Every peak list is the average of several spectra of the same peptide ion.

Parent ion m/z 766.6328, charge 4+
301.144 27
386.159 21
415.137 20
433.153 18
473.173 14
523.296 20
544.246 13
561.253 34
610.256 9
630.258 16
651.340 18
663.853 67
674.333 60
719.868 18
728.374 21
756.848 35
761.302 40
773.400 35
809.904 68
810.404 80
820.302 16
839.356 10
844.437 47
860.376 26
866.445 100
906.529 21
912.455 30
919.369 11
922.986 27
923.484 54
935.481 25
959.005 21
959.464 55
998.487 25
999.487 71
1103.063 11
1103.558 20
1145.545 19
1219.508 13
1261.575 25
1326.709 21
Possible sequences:
* SNVVDDMVSSNAILYEPGEHPDHVVVIK - 0.90
Modifications: none; Explained intensity: 45%; From protein: Inositol-3-phosphate synthase (Q9FPK7); Protein's organism: Zea mays
Peak identities:
- b3, 301.144
- b6, 630.258
- y12++, 663.853
- y13++, 728.374
- b7, 761.302
- y14++, 809.904
- y14++ isotope, 810.404
- b8, 860.376
- y15++, 866.445
- y8, 906.529
- y16++, 922.986
- y16++ isotope, 923.484
- b12, 1219.508
- y12, 1326.709

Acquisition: Organism of origin: Zea mays. Peptides were fragmented with CID.